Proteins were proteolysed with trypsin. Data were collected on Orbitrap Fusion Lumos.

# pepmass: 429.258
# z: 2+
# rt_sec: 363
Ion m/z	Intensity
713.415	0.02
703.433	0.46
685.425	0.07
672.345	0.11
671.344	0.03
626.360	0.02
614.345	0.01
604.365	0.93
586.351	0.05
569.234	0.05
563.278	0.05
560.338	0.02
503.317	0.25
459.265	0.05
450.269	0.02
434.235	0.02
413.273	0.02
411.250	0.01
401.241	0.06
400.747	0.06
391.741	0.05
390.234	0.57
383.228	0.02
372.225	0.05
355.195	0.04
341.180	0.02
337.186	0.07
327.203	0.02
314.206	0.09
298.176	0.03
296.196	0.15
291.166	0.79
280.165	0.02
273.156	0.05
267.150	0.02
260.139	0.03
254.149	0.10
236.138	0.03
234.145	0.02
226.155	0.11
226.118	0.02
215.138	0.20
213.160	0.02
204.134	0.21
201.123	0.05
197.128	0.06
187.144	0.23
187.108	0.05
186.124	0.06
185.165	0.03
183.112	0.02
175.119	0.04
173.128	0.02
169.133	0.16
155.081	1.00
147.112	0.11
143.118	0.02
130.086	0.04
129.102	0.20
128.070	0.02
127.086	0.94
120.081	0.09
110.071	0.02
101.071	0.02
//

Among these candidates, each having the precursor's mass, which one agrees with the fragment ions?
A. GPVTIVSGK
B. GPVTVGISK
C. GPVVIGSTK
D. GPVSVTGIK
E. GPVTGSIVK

A fits best. Matched ions (b and y): 11 for A, 9 for B, 6 for C, 7 for D and 8 for E.

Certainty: 0.99
Peak labels: 147.112 = y1, 204.134 = y2, 291.166 = y3, 390.234 = y4, 503.317 = y5, 604.365 = y6, 703.433 = y7, 400.747 = y8++, 155.081 = b2, 254.149 = b3, 355.195 = b4, 129.102 = y1-H2O, 130.086 = y1-NH3, 186.124 = y2-H2O, 187.108 = y2-NH3, 273.156 = y3-H2O, 372.225 = y4-H2O, 586.351 = y6-H2O, 685.425 = y7-H2O, 391.741 = y8-H2O++, 236.138 = b3-H2O, 337.186 = b4-H2O, 450.269 = b5-H2O, 127.086 = a2, 226.155 = a3, 327.203 = a4, 169.133 = internal-PV-CO, 173.128 = internal-VT-CO, 183.112 = internal-VT-H2O, 185.165 = internal-IV-CO, 187.144 = internal-TI-CO, 197.128 = internal-PV, 201.123 = internal-VT, 213.160 = internal-IV, 215.138 = internal-TI, 280.165 = internal-PVT-H2O, 296.196 = internal-VTI-H2O, 298.176 = internal-PVT, 314.206 = internal-VTI, 401.241 = internal-TIVS, 413.273 = internal-VTIV